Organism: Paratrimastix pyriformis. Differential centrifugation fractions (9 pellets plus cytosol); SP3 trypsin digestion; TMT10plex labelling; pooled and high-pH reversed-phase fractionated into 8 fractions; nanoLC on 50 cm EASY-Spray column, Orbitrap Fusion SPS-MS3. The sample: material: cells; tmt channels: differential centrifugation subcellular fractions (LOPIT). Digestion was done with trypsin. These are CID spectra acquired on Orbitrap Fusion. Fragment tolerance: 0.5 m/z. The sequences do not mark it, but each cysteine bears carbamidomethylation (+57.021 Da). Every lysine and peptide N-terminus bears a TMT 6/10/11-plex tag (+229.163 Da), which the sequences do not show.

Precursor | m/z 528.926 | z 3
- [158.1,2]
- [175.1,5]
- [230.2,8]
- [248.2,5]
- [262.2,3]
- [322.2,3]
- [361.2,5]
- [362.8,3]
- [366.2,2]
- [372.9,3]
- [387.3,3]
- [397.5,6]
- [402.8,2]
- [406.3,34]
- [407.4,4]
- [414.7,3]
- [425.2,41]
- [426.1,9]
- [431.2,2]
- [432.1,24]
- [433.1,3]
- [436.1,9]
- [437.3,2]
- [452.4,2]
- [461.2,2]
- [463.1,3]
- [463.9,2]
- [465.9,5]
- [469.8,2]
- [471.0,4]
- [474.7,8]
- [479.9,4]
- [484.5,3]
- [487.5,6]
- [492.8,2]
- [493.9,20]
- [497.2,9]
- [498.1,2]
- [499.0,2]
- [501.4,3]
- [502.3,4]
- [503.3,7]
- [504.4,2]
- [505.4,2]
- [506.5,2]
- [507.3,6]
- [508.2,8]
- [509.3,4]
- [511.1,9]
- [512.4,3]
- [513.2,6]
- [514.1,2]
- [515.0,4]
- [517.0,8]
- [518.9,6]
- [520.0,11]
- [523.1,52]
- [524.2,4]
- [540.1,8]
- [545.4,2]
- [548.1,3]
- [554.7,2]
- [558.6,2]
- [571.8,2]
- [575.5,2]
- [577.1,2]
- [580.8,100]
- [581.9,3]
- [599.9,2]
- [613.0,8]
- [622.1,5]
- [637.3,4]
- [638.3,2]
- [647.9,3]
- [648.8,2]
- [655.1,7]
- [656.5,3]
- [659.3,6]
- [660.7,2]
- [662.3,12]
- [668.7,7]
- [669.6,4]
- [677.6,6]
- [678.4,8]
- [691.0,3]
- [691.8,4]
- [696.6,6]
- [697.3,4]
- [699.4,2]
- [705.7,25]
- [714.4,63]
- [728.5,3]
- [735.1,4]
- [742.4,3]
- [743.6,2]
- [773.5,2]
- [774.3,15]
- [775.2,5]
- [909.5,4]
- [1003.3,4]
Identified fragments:
mz,ion
425.2,y3 +YSR
540.1,y4 +D
655.1,y5 +D
406.3,y6^2 +R
432.1,b2 +MA
659.3,b4 +VQ
774.3,b5 +D
580.8,b8^2 +RDD
662.3,b9^2 +Y
705.7,b10^2 +S
513.2,b3-H2O
426.1,y3+i
433.1,b2+i
514.1,b3-H2O+i
775.2,b5+i
Ranked matches:
#1 MAVQDRDDYSR, 99%
Formula: C62[13C]4H106N19[15N]O23S
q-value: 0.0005
Source protein: Uncharacterized protein (PAPYR_8679, A0ABQ8UFI6)
Location: 83-93
Organism: Paratrimastix pyriformis
Neutral mass: 1583.756 Da
Order not fixed by the main ion series: M1-A2, V3-Q4